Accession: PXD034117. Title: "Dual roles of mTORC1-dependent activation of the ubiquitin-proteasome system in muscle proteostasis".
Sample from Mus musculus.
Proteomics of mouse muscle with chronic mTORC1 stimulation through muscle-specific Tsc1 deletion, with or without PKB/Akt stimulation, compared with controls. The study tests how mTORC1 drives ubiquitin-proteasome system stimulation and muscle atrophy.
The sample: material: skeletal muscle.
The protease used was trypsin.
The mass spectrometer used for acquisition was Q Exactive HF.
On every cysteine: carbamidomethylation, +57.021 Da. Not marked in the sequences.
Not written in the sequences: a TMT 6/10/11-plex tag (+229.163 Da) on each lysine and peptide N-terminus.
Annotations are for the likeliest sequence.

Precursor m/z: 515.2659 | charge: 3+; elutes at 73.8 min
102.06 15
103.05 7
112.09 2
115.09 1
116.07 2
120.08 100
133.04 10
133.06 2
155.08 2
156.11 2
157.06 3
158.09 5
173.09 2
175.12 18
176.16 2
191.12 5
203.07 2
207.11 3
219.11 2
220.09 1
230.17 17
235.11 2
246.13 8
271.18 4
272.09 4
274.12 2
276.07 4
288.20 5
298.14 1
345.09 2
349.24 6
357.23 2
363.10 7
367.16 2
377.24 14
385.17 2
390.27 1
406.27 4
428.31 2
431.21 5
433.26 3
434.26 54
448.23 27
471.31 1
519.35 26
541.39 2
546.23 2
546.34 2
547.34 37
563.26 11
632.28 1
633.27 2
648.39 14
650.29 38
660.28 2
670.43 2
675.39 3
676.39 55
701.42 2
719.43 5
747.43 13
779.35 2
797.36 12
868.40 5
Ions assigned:
175.12 y_1
288.20 y_2
448.23 y_3
563.26 y_4
650.29 y_5
797.36 y_6
868.40 y_7
377.24 b_1
434.26 b_2
547.34 b_3
676.39 b_4
747.43 b_5
158.09 y_1-NH3
271.18 y_2-NH3
431.21 y_3-NH3
546.23 y_4-NH3
632.28 y_5-H2O
633.27 y_5-NH3
779.35 y_6-H2O
349.24 a_1
406.27 a_2
519.35 a_3
648.39 a_4
719.43 a_5
191.12 AF-CO internal
203.07 SD internal
207.11 FS-CO internal
219.11 AF internal
235.11 FS internal
246.13 CL-CO internal
274.12 CL internal
276.07 DC internal
345.09 SDC-H2O internal
363.10 SDC internal
102.06 immonium E
112.09 immonium R-NH3
120.08 immonium F
133.04 immonium C(cam)
230.17 whole tag
Suggested sequence: FGIEAFSDCLR, 99%
Modifications: only the fixed ones | Formula: C66[13C]4H107N16[15N]O20S | Bond coverage: 10 of 10 | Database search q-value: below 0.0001 | Organism: Mus musculus | Neutral mass: 1542.776 Da | Order not fixed by the main ion series: none